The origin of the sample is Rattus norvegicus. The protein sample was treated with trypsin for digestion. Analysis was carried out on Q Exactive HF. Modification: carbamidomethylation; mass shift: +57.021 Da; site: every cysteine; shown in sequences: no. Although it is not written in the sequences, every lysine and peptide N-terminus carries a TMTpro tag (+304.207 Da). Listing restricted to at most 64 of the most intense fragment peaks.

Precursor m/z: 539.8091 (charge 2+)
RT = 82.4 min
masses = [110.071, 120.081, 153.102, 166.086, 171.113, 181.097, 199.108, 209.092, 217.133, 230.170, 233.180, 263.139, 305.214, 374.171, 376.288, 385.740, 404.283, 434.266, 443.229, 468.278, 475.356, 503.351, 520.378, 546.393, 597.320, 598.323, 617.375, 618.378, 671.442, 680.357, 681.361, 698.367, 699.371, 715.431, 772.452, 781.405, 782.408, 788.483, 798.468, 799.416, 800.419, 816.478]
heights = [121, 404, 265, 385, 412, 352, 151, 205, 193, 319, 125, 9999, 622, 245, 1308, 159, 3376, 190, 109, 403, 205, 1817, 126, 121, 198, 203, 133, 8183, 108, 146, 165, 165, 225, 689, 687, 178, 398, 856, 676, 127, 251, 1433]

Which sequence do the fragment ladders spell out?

Precursor neutral mass is 1077.604 Da (m/z 539.8091, charge state 2+).

The b ladder begins at 1.007 (a proton) and is read from the N-terminus:
b1 404.283: +403.276 = V with the terminal +304.21
b2 503.351: +99.068 = V
b3 618.378: +115.027 = D
b4 715.431: +97.053 = P
b5 816.478: +101.047 = T
From the last b ion to the whole peptide (MH+ - H2O): 244.12 = a gap that may be F + P, or L/I + M (this step gives no order)

From these steps alone: VVDPT[244.12].

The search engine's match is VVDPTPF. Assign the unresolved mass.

Gap 244.12 -> PF (244.121)
Total: 1077.603 Da calculated, 1077.604 Da from the precursor.

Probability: 99%
Ion assignments:
* 120.08 = immonium F
* 166.09 = y1
* 171.11 = int PT-CO
* 181.10 = int PT-H2O
* 199.11 = int PT
* 263.14 = y2
* 305.21 = cleaved tag
* 376.29 = a1
* 404.28 = b1
* 443.23 = y4-H2O
* 475.36 = a2
* 503.35 = b2
* 618.38 = b3
* 715.43 = b4
* 788.48 = a5
* 798.47 = b5-H2O
* 816.48 = b5